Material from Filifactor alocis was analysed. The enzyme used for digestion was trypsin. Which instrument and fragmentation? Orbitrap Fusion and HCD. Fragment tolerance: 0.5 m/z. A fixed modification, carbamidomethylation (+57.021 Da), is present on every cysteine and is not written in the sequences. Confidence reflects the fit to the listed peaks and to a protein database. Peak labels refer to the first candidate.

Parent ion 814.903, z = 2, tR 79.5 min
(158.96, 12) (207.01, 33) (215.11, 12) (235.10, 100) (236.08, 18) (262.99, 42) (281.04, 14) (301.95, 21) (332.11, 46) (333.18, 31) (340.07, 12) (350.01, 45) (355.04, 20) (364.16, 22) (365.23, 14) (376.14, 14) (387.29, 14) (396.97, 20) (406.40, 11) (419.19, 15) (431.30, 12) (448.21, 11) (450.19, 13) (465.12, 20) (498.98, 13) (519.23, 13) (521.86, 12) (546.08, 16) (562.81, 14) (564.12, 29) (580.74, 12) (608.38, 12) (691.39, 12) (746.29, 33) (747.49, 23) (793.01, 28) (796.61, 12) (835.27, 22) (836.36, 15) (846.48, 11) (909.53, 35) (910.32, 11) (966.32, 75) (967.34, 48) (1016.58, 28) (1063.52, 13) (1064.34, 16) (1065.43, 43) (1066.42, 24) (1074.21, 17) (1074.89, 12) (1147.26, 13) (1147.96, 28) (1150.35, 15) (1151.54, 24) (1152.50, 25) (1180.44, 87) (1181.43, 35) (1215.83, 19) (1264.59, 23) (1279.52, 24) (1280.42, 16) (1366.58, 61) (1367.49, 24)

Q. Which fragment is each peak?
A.
| m/z | ion |
|---|---|
| 448.21 | y3 +DWK |
| 746.29 | y6 +GQL |
| 909.53 | y7 +Y |
| 966.32 | y8 +G |
| 1065.43 | y9 +V |
| 1180.44 | y10 +D |
| 1279.52 | y11 +V |
| 1366.58 | y12 +S |
| 262.99 | b2 +VY |
| 350.01 | b3 +S |
| 564.12 | b5 +VD |
| 332.11 | b3-18 |
| 546.08 | b5-18 |
| 235.10 | a2 |
| 158.96 | imm(W) |
| 967.34 | y8 13C |
| 1066.42 | y9 13C |
| 1280.42 | y11 13C |
| 1367.49 | y12 13C |

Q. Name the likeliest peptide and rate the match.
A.
- VYSVDVGYGQLDWK	firm

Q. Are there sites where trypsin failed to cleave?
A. None.